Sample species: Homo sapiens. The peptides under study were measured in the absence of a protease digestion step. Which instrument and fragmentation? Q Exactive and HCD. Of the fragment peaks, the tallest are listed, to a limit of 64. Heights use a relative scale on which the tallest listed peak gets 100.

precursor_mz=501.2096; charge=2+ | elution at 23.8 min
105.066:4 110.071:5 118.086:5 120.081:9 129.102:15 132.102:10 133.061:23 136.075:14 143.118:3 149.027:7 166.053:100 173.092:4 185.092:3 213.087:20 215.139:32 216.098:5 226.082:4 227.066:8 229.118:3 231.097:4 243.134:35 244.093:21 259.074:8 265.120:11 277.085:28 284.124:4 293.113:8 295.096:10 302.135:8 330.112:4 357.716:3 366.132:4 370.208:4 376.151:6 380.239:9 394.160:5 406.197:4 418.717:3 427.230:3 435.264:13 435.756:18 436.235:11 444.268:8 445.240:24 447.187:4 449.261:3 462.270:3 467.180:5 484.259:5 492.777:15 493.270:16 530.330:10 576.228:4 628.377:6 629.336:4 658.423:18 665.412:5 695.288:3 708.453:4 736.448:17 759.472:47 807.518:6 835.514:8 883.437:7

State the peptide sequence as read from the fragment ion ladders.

The precursor's neutral mass is 1000.405 Da, given m/z 501.2096 and charge 2+.

y ladder, read from the C-terminal end, beginning with water plus a proton (19.018):
y1 166.053: +147.035 = M(+15.99)
y2 295.096: +129.043 = E
y3 366.132: +71.036 = A
y4 467.180: +101.048 = T
Remainder from the last y ion to MH+: 534.23 = a gap (residues unknown)

b-ion series, N-terminus onward, starting at 1.007 (a proton):
b2 243.134: +242.127 = a gap that could be E + L/I, or K + N
b3 406.197: +163.063 = Y

From b 406.197, y 467.180 and the neutral mass: 129.04 = E

These singly charged ions give only part of the sequence: {242.127}YETAEM(+15.99).

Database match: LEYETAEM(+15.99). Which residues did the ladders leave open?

- LE: calculated 242.127, observed 242.127
Peptide mass: 1000.406 Da (calculated).

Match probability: 0.99
Fragment matches:
136.075  imm Y
166.053  y1
215.139  a2
231.097  y2-CH4SO
243.134  b2
277.085  y2-H2O
295.096  y2
302.135  y3-CH4SO
366.132  y3
376.151  int YET-H2O
394.160  int YET
406.197  b3
467.180  y4
695.288  y6-CH4SO